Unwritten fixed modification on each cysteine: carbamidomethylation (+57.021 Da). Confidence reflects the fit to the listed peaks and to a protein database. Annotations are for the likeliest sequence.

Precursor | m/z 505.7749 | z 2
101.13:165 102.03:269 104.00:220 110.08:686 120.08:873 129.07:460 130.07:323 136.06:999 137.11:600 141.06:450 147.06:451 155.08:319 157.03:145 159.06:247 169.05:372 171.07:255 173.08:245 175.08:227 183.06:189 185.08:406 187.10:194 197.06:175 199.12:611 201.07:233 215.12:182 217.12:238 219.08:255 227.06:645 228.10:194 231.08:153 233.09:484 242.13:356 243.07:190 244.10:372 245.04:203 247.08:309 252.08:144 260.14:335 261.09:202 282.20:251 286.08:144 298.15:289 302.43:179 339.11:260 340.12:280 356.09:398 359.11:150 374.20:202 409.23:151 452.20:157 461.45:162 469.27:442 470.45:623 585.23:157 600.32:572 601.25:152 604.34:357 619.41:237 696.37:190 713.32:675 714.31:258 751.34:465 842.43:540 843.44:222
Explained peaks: 155.08 [y1]; 242.13 [y2]; 356.09 [y3]; 469.27 [y4]; 600.32 [y5]; 713.32 [y6]; 842.43 [y7]; 470.45 [y8^2+]; 169.05 [b2]; 298.15 [b3]; 339.11 [y3-NH3]; 452.20 [y4-NH3]; 696.37 [y6-NH3]; 751.34 [b7-H2O]; 141.06 [a2]; 104.00 [immonium M]; 601.25 [y5 isotope]; 714.31 [y6 isotope]; 843.44 [y7 isotope]
Rank 1: APEIMLNSK(+8.01)
How sure: 99%
PTMs: a heavy SILAC label on K9
Error: -0.5 ppm
Explained intensity: 33%
Residues the ladder does not order: none

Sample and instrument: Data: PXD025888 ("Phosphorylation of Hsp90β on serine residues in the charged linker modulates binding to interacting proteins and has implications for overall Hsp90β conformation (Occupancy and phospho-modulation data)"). The analysed material came from Homo sapiens. Measurements were performed with Orbitrap Fusion as the instrument. The fragment scans are low resolution (about ±0.5 m/z).